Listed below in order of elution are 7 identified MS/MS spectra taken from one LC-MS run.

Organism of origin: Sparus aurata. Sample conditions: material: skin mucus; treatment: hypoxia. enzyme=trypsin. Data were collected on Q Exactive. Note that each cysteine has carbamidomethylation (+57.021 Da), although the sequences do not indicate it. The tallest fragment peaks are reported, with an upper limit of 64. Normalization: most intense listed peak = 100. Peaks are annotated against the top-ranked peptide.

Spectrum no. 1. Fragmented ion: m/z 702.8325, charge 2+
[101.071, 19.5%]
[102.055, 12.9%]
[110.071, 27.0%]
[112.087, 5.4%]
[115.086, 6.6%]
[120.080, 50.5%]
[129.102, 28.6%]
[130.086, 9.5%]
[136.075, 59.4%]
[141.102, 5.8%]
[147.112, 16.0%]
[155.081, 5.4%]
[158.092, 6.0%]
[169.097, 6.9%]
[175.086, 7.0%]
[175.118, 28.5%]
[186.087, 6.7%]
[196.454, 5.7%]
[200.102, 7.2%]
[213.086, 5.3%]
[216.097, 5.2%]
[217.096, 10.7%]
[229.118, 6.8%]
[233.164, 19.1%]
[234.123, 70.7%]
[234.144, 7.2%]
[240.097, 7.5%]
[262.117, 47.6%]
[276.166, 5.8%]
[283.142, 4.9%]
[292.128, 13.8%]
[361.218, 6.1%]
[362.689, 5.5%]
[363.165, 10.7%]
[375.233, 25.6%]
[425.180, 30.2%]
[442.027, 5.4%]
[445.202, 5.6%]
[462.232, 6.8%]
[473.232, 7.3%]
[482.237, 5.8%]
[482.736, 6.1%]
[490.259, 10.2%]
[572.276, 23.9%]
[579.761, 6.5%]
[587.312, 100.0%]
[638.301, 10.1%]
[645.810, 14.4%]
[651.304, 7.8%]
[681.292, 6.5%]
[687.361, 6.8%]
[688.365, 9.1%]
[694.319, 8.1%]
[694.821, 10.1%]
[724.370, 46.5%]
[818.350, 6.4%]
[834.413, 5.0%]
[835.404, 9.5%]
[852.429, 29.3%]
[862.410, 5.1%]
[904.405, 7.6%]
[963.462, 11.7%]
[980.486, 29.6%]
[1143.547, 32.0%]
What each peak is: y5 (587.312), a2 (234.123), imm Y (136.075), imm F (120.080), b2 (262.117), y6 (724.370), y9 (1143.547), b3 (425.180), y8 (980.486), y7 (852.429), y1 (175.118), imm H (110.071), y3 (375.233), y9++ (572.276), imm Q (101.071), y10++ (645.810), int. YQ (292.128), y8-NH3 (963.462), y4 (490.259), prec-NH3++ 13C (694.821), y7-NH3 (835.404), prec-NH3++ (694.319), y4-NH3 (473.232), b5 (681.292), b6 (818.350), y8-NH3++ 13C (482.736), y1-NH3 (158.092), y2 (276.166), y8-NH3++ (482.237), y6++ (362.689), imm R-NH3 (112.087), int. PD (213.086), y7-H2O (834.413)
Peptide candidates: {"NFYQQHPDVTR": "90%"}
Formula: C62H89N19O19 | Explained intensity: 74% | Observed mass: 1403.650 Da

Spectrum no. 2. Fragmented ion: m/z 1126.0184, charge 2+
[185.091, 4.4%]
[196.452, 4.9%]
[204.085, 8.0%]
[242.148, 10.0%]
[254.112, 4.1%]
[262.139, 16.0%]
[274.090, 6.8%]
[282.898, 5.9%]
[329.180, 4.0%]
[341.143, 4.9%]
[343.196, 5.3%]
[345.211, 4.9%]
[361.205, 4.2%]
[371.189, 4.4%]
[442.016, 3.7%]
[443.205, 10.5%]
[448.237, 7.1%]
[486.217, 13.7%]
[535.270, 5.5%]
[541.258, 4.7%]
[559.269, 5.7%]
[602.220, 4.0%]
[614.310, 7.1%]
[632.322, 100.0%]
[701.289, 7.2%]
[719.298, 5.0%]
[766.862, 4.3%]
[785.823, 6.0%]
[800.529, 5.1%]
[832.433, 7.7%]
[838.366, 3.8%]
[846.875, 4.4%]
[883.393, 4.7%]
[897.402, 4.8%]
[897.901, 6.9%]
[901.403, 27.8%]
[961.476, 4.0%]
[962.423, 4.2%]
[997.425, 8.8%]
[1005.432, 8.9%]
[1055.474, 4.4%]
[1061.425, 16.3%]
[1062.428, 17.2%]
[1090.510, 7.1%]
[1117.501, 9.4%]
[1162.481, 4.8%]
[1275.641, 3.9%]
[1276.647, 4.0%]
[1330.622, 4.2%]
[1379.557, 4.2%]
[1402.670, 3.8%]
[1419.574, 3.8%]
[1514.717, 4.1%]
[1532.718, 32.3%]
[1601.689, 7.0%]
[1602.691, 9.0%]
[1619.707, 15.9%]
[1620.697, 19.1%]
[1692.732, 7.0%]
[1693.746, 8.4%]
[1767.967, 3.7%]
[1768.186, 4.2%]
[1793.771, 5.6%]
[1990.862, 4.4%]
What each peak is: y6 (632.322), y14 (1532.718), b15 13C (1620.697), y2 (262.139), b15 (1619.707), int. PSSVD (486.217), int. PCGK (443.205), b3 (242.148), prec-NH3++ (1117.501), b15-H2O 13C (1602.691), y18++ (1005.432), y15 13C (1693.746), y8 (832.433), b7-H2O (701.289), y6-H2O (614.310), y10 (1090.510), y4 (448.237), y15 (1692.732), b15-H2O (1601.689), y16++ 13C (897.901), b6 (559.269), y16 (1793.771), y5 (535.270), y3-H2O (343.196), b7 (719.298), y16++ (897.402), b6-H2O (541.258), int. PS (185.091), int. PSSV (371.189), y15++ (846.875), y14++ (766.862), y3 (361.205), y14-H2O (1514.717), b4 (329.180), y12 13C (1276.647), y9 (961.476), y12 (1275.641), y15-NH3++ (838.366), b13 (1419.574)
Peptide candidates: {"AAVSETCPCGKEESIPSSVDK": "99%"}
Formula: C91H151N25O37S2 | Explained intensity: 70% | Observed mass: 2250.022 Da

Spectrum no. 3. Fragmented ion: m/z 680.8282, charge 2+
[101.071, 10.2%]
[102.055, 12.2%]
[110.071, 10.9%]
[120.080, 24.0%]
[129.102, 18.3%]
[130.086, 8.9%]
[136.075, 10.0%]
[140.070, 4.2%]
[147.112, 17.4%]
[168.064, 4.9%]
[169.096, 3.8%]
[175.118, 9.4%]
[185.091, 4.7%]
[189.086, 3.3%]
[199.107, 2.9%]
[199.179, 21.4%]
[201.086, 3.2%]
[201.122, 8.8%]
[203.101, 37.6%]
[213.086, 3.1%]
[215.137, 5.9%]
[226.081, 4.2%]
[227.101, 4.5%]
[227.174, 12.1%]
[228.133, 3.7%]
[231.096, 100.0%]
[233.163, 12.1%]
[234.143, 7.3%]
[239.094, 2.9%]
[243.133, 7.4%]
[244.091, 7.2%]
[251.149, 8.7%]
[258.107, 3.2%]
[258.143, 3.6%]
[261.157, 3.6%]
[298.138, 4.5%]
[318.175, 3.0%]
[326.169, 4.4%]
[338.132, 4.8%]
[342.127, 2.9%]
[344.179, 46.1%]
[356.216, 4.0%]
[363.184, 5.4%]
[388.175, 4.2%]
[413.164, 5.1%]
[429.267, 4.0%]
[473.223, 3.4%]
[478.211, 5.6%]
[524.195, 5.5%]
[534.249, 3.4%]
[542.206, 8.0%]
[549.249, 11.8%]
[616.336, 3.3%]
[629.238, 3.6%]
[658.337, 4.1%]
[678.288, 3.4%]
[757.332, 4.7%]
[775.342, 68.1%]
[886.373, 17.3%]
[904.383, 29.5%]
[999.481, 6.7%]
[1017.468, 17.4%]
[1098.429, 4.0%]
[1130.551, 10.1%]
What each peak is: b2 (231.096), y7 (775.342), b3 (344.179), a2 (203.101), y8 (904.383), int. LI-CO (199.179), y1-H2O (129.102), y1 (147.112), y9 (1017.468), y8-H2O (886.373), imm E (102.055), int. LI (227.174), y5 (549.249), y10 (1130.551), y1-NH3 (130.086), int. PEADE (542.206), int. EL (243.133), y2 (234.143), int. EL-CO (215.137), y4 (478.211), y3 (363.184), int. PEAD (413.164), y7-H2O (757.332), int. PEA (298.138), int. EP (227.101), b3-H2O (326.169), y7++ (388.175), int. ELI (356.216), int. PEADES (629.238), y6 (678.288), int. EA (201.086), b2-H2O (213.086), int. EP-CO (199.107)
Peptide candidates: {"TELIEPEADESK": "99%"}
Formula: C57H93N13O25 | Explained intensity: 73% | Observed mass: 1359.642 Da

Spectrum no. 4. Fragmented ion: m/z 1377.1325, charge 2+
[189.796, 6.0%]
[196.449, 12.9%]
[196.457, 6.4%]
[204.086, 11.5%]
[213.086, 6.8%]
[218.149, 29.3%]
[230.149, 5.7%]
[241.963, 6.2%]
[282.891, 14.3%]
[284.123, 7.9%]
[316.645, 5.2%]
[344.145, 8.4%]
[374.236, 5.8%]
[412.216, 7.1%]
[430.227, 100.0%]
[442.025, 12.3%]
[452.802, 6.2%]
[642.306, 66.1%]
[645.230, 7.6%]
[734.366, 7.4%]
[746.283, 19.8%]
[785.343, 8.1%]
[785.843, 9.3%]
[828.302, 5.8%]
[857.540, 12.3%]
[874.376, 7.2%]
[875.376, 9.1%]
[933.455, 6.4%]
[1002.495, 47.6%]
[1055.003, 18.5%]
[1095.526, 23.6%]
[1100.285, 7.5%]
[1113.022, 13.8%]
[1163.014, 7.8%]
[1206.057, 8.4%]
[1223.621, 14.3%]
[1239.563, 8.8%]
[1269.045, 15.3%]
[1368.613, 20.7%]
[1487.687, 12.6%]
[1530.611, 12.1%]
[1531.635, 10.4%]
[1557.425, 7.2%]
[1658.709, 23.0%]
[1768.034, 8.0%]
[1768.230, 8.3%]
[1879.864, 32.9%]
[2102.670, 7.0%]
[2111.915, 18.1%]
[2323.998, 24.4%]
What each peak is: y4 (430.227), y6 (642.306), y16 (1879.864), y2 (218.149), b20 (2323.998), y10 (1095.526), b14 (1658.709), prec-NH3++ (1368.613), b7 (746.283), y18++ (1055.003), b18 (2111.915), y11 (1223.621), b13 (1530.611), b3 (344.145), int. PEEWDK (785.343), int. PDA (284.123), b6 (645.230), b8 (874.376), y4-H2O (412.216), int. PD (213.086), int. TK (230.149)
Peptide candidates: {"IDDADDTKPEEWDKPENIPDPDAK": "90%"}
Formula: C118H177N29O47 | Explained intensity: 61% | Observed mass: 2752.250 Da

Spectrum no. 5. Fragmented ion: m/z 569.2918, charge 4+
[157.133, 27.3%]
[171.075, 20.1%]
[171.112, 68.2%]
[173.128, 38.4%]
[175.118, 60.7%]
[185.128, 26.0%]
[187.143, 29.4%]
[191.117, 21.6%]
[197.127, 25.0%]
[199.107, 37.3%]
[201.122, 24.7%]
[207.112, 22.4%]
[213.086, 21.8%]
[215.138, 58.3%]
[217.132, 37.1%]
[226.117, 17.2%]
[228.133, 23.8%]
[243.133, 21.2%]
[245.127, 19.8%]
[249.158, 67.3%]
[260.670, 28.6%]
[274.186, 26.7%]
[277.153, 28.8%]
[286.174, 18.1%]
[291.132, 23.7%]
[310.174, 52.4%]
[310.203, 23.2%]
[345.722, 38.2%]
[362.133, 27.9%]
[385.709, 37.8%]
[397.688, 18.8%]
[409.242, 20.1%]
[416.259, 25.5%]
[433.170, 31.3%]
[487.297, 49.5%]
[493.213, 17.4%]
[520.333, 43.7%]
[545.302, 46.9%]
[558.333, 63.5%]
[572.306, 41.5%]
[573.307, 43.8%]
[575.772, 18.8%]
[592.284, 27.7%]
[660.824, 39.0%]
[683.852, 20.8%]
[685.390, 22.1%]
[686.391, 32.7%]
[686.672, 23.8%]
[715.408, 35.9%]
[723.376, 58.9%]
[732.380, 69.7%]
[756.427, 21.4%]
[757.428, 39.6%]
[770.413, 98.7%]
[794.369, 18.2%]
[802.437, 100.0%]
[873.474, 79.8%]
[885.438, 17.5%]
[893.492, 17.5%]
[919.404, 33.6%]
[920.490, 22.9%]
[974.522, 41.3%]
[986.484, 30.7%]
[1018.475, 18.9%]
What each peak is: y7 (802.437), y8 (873.474), y14++ (732.380), a2 (171.112), y1 (175.118), y14-H2O++ (723.376), y4 (545.302), y9 (974.522), b2 (199.107), y6 (715.408), b20++ (986.484), y3 (416.259), y13++ (683.852)
Peptide candidates: {"TPFAEGAHPGPTHTASGIEIQR": "90%"}
Formula: C99H152N30O32 | Explained intensity: 30% | Observed mass: 2273.138 Da

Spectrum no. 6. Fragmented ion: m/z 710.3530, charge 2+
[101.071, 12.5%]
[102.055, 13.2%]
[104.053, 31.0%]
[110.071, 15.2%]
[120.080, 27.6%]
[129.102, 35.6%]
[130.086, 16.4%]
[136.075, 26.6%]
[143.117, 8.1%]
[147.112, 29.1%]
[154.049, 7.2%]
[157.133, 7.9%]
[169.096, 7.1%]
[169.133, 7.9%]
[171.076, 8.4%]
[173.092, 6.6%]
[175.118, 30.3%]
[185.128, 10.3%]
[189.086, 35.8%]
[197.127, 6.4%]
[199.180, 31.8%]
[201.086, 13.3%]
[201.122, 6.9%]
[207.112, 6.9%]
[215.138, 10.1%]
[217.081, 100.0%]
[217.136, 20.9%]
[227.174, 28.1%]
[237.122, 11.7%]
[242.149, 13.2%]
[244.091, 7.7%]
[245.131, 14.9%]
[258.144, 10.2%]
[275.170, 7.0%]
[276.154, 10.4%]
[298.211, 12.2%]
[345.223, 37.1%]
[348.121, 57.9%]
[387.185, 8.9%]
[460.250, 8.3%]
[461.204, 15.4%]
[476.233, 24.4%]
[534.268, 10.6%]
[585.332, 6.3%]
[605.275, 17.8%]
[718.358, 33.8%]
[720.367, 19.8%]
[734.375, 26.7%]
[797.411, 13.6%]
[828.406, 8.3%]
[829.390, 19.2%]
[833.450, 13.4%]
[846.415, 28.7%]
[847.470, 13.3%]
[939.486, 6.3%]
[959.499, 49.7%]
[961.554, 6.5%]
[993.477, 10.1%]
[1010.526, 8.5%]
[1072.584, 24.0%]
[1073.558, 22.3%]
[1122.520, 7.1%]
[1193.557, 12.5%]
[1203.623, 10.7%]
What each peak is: b2 (217.081), b3 (348.121), y8 (959.499), a2 (189.086), y1-H2O (129.102), y6 (718.358), int. LL-CO (199.180), imm M (104.053), y1 (147.112), y7 (846.415), int. LL (227.174), y4 (476.233), y9 (1072.584), int. ML-CO (217.136), y7-NH3 (829.390), y5 (605.275), y1-NH3 (130.086), b4 (461.204), int. ML (245.131), int. EA (201.086), int. LQ (242.149), imm E (102.055), imm Q (101.071), y10 (1203.623), y2 (276.154), y2-H2O (258.144), y3-H2O (387.185), y7-H2O (828.406), int. EA-CO (173.092)
Peptide candidates: {"SEMLLQLEAEEK": "99%"}
Formula: C60H102N14O23S | Explained intensity: 62% | Observed mass: 1418.691 Da

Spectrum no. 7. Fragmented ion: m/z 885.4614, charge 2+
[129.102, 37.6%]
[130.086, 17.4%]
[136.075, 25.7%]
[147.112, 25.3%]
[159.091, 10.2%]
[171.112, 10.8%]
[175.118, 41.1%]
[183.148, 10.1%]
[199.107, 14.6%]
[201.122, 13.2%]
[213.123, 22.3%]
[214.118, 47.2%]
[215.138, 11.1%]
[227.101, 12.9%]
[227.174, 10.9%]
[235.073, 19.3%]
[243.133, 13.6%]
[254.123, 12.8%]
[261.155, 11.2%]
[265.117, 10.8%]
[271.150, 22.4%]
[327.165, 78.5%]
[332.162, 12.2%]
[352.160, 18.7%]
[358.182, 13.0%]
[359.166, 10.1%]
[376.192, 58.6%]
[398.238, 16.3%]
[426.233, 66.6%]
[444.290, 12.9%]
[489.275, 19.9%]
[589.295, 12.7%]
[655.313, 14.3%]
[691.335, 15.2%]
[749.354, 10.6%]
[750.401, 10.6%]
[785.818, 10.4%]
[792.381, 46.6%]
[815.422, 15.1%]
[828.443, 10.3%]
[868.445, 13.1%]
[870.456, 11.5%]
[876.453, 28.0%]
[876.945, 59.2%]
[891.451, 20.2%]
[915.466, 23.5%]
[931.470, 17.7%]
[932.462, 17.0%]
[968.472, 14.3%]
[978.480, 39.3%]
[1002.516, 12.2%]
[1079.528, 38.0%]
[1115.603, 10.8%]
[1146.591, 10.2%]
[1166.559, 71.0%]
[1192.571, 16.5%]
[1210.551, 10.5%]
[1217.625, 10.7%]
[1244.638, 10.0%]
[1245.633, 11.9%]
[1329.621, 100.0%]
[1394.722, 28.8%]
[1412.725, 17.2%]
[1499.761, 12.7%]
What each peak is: prec-NH3++ (876.945), y3 (376.192), y1 (175.118), b13 (1394.722), prec-H2O++ (876.453), b2 (271.150), y8 (931.470), y13 (1412.725), b6 (655.313), b9 (968.472), b3 (358.182), b2-NH3 (254.123), y14 (1499.761), y9 (1002.516), y11 13C (1245.633), y10 (1115.603), y15++ (828.443), y3-NH3 (359.166), y11 (1244.638)
Peptide candidates: {"NRSPAEIAELVVDNSR": "99%"}
Formula: C73H124N24O27 | Explained intensity: 28% | Observed mass: 1768.908 Da